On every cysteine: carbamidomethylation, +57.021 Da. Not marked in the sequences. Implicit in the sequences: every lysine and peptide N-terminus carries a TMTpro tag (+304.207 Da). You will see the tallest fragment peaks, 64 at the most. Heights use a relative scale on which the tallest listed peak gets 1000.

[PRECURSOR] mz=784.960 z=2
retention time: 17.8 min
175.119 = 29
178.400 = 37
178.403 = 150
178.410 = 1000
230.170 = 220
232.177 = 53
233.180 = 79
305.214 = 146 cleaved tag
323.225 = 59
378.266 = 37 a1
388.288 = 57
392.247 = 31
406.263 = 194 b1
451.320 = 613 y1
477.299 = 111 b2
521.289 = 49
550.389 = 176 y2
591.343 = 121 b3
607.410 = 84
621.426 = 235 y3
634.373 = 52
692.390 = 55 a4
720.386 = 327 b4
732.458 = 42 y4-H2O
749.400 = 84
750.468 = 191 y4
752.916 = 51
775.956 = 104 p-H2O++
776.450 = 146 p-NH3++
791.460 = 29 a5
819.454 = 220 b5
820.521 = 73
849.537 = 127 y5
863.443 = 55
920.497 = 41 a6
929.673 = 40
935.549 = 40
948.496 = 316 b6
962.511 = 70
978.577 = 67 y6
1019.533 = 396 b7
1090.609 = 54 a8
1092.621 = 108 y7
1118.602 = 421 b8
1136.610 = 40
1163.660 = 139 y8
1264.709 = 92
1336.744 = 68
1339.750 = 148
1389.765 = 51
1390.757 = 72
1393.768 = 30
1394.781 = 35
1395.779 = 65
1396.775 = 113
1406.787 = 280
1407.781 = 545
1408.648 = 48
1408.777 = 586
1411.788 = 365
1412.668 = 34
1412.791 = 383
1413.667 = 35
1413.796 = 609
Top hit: TANEVEAVK
Estimated confidence: 0.99
Modifications: only the fixed ones
Calculated monoisotopic mass: 1567.9067 Da
Matched intensity: 43%
Backbone bonds with an ion: 8 of 8
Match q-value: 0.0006
Specificity: one end was not made by the enzyme
Order not fixed by the main ion series: none

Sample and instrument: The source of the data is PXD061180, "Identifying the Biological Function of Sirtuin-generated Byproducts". The origin of the sample is Homo sapiens. Digestion was done with trypsin. Acquired on Orbitrap Fusion Lumos with HCD.